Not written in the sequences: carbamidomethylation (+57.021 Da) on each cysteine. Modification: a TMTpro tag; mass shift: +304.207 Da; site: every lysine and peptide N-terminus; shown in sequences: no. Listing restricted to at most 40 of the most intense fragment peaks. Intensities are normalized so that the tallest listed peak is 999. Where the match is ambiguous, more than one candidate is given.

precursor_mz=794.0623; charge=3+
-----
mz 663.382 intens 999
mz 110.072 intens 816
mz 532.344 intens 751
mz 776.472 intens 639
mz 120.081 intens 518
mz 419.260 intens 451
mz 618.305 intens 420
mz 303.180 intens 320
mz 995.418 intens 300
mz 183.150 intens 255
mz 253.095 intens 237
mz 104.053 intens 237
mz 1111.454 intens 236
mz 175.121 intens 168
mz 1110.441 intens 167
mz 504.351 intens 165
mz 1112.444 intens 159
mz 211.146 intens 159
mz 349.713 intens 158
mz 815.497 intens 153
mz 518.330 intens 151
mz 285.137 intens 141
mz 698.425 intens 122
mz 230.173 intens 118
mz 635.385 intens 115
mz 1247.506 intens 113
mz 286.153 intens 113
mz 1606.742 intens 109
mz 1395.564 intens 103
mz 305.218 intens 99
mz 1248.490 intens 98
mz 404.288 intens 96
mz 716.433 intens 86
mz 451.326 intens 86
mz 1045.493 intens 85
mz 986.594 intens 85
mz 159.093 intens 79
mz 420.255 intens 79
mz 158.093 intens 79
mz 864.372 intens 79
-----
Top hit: NIMIPIFHDMMDWEQR
Posterior probability: 99%
Elemental formula: C100[13C]7H163N25[15N]2O28S3
Theoretical neutral mass: 2379.1499 Da
Intensity explained: 79%
Bond coverage: 11 of 15
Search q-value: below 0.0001
From protein: Dedicator of cytokinesis protein 3 (Dock3, Q8CIQ7)
Protein positions: 1109-1124
Observed mass: 2379.165 Da
Residues the ladder does not order: P5-F7, M11-D12, W13-E14
Identified fragments:
104.053 → immonium M
110.072 → immonium H
120.081 → immonium F
158.093 → y1-NH3
159.093 → immonium W
175.121 → y1
183.150 → internal IP-CO
211.146 → internal IP
253.095 → internal HD
285.137 → internal FH
286.153 → y2-NH3
303.180 → y2
305.218 → whole tag
419.260 → b1
504.351 → a2
532.344 → b2
618.305 → y4
635.385 → a3
663.382 → b3
776.472 → b4
864.372 → y6
995.418 → y7
1110.441 → y8
1247.506 → y9

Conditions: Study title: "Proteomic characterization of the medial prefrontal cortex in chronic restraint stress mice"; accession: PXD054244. The analysed material came from Mus musculus. Peptides were generated by digestion with trypsin. Data acquired on Orbitrap Fusion Lumos.